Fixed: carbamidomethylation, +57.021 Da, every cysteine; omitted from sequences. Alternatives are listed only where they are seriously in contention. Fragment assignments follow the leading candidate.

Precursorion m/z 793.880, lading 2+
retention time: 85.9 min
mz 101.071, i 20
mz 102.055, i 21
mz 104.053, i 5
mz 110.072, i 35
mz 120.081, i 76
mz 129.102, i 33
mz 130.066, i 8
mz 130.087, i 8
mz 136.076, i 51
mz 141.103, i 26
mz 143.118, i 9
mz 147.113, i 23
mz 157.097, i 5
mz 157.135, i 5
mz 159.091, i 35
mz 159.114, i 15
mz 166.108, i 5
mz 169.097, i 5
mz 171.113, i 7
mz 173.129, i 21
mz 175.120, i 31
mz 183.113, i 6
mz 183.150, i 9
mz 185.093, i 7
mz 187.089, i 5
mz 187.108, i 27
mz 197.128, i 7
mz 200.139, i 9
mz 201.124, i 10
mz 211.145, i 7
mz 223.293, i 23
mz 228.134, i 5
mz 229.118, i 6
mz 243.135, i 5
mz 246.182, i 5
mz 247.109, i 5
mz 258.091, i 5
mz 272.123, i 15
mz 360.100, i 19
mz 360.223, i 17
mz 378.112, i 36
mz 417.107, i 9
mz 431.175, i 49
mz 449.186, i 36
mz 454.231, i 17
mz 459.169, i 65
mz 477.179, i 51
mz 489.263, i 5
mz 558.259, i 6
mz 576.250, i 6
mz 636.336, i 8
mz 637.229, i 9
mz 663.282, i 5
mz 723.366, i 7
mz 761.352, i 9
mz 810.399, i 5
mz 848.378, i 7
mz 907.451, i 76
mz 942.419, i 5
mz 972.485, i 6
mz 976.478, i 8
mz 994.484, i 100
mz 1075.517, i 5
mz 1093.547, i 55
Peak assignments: y1 at 147.113; y2 at 246.182; y3 at 360.223; y4 at 489.263; y5 at 636.336; y6 at 723.366; y7 at 810.399; y8 at 907.451; y8++ at 454.231; y9 at 994.484; y10 at 1093.547; y1-H2O at 129.102; y1-NH3 at 130.087; y9-H2O at 976.478; SPS internal at 272.123; immonium E at 102.055; immonium F at 120.081
Suggested sequence: CFSVVSPSSFENVK
Probability correct: 0.99
Calculated monoisotopic mass: 1585.7446 Da
Explained intensity: 39%
Cleavages seen: 10 of 13
From protein: Cell division control protein 42 homolog (CDC42, P60953)
Location: 81-94
Protein's organism: Homo sapiens
Neutral mass: 1585.745 Da
Order not fixed by the main ion series: C1-V4

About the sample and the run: Derived from Homo sapiens. Experimental condition: material: liver tissue; method: LC-MS/MS, Q Exactive HF. Fragmentation type: HCD.